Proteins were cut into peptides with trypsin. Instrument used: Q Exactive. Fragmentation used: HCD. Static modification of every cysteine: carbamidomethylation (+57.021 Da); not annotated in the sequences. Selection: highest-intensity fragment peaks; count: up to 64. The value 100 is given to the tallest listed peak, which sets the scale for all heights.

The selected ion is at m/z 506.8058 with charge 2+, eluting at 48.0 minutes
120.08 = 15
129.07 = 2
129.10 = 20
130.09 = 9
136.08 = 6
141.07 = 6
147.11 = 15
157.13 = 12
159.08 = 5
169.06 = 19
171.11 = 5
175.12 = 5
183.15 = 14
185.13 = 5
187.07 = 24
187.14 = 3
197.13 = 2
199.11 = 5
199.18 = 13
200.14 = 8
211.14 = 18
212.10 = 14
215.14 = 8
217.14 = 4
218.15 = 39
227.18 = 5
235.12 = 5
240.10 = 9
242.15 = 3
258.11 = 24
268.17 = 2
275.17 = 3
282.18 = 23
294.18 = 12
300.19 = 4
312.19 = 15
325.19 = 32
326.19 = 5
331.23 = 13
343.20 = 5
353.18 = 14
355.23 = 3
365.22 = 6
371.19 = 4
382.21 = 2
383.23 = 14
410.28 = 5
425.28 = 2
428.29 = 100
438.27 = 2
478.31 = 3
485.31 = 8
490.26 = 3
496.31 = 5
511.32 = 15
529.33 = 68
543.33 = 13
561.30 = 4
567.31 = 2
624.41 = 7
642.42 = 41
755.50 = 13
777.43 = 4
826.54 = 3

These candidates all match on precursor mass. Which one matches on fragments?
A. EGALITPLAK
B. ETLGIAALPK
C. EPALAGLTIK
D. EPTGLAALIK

(A)
Matches (b and y ions) = 11 for A, 2 for B, 1 for C and 1 for D.

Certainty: 0.99
Assignments:
m/z 428.29: y4
m/z 529.33: y5
m/z 642.42: y6
m/z 218.15: y2
m/z 187.07: b2
m/z 258.11: b3
m/z 282.18: internal-PLA
m/z 129.10: y1-H2O
m/z 169.06: b2-H2O
m/z 211.14: internal-PL
m/z 147.11: y1
m/z 312.19: internal-ITP
m/z 511.32: y5-H2O
m/z 353.18: b4-H2O
m/z 183.15: internal-PL-CO
m/z 383.23: internal-TPLA
m/z 199.18: internal-LI-CO
m/z 755.50: y7
m/z 331.23: y3
m/z 157.13: internal-AL-CO
m/z 294.18: internal-ITP-H2O
m/z 130.09: y1-NH3
m/z 240.10: b3-H2O
m/z 215.14: internal-IT
m/z 200.14: y2-H2O
m/z 624.41: y6-H2O
m/z 171.11: internal-TP-CO
m/z 199.11: internal-TP
m/z 185.13: internal-AL
m/z 343.20: a4
m/z 227.18: internal-LI
m/z 159.08: a2
m/z 410.28: y4-H2O
m/z 371.19: b4
m/z 187.14: internal-IT-CO
m/z 355.23: internal-GALI
m/z 242.15: internal-GAL
m/z 826.54: y8
m/z 197.13: internal-IT-H2O
m/z 425.28: internal-LITP
m/z 129.07: internal-GA
m/z 567.31: b6-H2O